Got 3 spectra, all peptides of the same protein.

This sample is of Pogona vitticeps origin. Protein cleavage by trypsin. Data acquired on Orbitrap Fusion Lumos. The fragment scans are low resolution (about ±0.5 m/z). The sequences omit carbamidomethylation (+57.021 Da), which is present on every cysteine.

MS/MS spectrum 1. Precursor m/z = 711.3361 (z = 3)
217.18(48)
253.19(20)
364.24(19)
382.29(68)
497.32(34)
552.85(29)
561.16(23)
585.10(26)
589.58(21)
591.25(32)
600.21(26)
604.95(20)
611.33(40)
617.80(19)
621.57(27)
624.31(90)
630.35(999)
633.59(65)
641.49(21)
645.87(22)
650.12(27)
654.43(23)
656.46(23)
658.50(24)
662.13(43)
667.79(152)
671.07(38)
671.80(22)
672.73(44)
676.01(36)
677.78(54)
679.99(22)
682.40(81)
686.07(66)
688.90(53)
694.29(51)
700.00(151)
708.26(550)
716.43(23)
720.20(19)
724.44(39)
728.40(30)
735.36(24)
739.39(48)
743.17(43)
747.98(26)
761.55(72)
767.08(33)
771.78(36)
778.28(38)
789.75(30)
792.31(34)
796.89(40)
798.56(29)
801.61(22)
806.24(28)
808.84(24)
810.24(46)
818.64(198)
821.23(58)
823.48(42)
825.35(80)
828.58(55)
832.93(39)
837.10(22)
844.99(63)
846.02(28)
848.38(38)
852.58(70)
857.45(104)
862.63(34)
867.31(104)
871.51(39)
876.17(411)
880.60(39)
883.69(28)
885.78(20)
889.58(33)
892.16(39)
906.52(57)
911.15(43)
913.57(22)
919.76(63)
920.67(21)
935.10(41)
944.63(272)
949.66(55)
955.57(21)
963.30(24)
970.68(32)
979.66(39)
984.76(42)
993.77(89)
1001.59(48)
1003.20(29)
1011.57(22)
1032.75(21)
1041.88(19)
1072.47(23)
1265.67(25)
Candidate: MLHDNQQGSSQPRQSGSFK
Confidence: 99%
Annotation: a2 = 217.18, b3 = 382.29, b5 = 611.33, y12-H2O^2 or y17-H2O^3 = 624.31, y17^3 = 630.35, y18^3 = 667.79, b6 = 739.39, y15^2 = 818.64, b7 = 867.31, y16^2 = 876.17, y17^2 = 944.63, b18^2 = 993.77, b9 = 1011.57, y12 = 1265.67

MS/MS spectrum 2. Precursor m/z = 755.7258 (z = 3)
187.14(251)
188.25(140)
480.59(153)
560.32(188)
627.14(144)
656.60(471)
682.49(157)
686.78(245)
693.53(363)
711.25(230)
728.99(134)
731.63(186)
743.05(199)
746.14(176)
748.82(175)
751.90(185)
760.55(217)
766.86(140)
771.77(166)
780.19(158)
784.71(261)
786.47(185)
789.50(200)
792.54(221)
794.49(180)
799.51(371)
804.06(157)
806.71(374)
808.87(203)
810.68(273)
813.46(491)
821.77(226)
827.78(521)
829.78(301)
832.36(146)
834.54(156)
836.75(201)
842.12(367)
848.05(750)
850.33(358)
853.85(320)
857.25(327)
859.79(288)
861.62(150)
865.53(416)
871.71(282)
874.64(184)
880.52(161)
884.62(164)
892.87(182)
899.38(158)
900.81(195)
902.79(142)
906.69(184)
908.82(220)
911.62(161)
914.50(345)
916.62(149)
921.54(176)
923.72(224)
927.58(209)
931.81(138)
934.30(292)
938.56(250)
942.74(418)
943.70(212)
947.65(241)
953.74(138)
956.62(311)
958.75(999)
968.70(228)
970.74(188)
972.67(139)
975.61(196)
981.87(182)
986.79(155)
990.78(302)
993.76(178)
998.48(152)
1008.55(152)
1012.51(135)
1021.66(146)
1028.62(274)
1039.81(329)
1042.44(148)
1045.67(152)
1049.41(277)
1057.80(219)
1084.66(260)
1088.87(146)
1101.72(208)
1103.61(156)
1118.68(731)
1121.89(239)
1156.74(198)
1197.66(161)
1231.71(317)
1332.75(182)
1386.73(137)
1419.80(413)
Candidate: STPSSVSTVSTICPTELKAATK
Confidence: 99%
Annotation: y20^3 = 693.53, y7 = 760.55, y15^2 = 810.68, y16^2 = 853.85, y8 = 861.62, b17-H2O^2 = 865.53, b17^2 = 874.64, y9 = 958.75, y19^2 = 990.78, y10 = 1118.68, y11 = 1231.71, y12 = 1332.75, y13 = 1419.80

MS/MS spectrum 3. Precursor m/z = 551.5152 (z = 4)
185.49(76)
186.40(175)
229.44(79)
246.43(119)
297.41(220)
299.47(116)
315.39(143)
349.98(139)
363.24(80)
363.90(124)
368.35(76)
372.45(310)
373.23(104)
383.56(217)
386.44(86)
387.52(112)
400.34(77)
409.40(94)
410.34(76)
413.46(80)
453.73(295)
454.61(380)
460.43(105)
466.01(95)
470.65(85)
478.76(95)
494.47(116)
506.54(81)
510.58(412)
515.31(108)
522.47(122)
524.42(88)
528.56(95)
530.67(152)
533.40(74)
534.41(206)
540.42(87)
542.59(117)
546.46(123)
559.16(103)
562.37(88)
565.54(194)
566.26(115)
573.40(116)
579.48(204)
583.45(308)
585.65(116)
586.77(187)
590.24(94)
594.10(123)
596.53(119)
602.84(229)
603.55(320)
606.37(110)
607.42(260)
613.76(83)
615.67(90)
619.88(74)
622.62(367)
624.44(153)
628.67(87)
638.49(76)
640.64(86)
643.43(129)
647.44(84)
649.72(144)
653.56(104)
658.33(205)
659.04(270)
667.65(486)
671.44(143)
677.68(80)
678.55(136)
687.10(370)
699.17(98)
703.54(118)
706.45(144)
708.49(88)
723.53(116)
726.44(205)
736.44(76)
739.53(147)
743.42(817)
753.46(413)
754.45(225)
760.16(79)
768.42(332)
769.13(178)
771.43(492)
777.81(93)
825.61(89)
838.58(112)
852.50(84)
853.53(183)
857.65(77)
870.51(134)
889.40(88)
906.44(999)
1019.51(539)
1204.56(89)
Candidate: QKGYFFVEGQLYCEAHAR
Confidence: 99%
Annotation: y6^2 = 372.45, b6^2 = 386.44, y8^2 = 510.58, y5 = 583.45, y10^2 = 602.84, b5-H2O = 606.37, b5 = 624.44, b11^2 or y16^3 = 649.72, y11^2 = 667.65, y6 = 743.42, b6-H2O = 753.46, b6 = 771.43, b7-H2O = 852.50, b7-NH3 = 853.53, b7 = 870.51, y7-NH3 = 889.40, y7 = 906.44, y8 = 1019.51, y10 = 1204.56

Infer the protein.
PDZ and LIM domain protein 3 (PDLIM3, A0A6J0UD35).

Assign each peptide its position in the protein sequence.
STPSSVSTVSTICPTELKAATK (148-169), MLHDNQQGSSQPRQSGSFK (236-254), QKGYFFVEGQLYCEAHAR (328-345).

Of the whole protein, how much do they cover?
59 of the 363 residues, or 16%.